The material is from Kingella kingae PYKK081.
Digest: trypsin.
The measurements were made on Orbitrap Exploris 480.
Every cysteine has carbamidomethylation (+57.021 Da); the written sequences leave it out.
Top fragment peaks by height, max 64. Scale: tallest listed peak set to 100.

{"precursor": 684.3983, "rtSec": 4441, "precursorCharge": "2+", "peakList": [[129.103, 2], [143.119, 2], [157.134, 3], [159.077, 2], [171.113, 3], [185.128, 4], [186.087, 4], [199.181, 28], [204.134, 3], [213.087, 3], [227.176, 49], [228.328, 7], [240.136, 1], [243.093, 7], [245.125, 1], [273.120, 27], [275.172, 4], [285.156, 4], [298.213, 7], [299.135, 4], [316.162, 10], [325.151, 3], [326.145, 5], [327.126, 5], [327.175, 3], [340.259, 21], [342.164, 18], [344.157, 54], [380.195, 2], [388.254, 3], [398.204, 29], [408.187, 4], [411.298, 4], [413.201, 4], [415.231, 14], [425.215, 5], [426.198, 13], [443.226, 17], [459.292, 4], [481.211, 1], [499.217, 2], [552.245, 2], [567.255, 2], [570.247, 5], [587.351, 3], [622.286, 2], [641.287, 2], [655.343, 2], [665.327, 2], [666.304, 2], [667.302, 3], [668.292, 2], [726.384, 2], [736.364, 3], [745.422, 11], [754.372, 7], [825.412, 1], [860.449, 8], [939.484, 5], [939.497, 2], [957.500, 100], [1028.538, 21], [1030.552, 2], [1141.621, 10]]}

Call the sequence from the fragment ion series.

A precursor at m/z 684.3983 with charge 2+ means a neutral mass of 1366.782 Da.

y ions in order from the C-terminus, measured from water plus a proton (19.018):
y2 204.134: +185.116 = a gap that could be G + K
y3 275.172: +71.038 = A
y4 388.254: +113.082 = L/I
y5 459.292: +71.038 = A
y6 587.351: +128.059 = Q
y8 745.422: +158.071 = a gap that could be A + S, or G + T
y9 860.449: +115.027 = D
y10 957.500: +97.051 = P
y11 1028.538: +71.038 = A
y12 1141.621: +113.083 = L/I
MH+ minus the last y ion: 226.17 = maybe L/I + L/I

The b ladder begins at 1.007 (a proton) and is read from the N-terminus:
b2 227.176: +226.169 = maybe L/I + L/I
b3 340.259: +113.083 = L/I
b4 411.298: +71.039 = A

These steps get as far as [gap 226.169]LAPD[gap 158.071]QALA[gap 185.116], leaving the gaps open. L stands for leucine or isoleucine, which have the same mass.

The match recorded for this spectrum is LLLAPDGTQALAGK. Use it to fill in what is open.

- LL: calculated 226.168, observed 226.169
- GT: calculated 158.069, observed 158.071
- GK: calculated 185.116, observed 185.116
The peptide's calculated mass is 1366.782 Da.

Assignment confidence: 99%
Assignments: 957.500 y10, 227.176 b2, 199.181 a2, 1028.538 y11, 340.259 b3, 745.422 y8, 1141.621 y12, 860.449 y9, 298.213 internal LLA, 939.484 y10-H2O, 459.292 y5, 185.128 internal LA, 275.172 y3, 411.298 b4, 204.134 y2, 388.254 y4, 157.134 internal LA-CO, 587.351 y6, 213.087 internal PD, 159.077 internal GT, 499.217 internal PDGTQ, 129.103 y1-H2O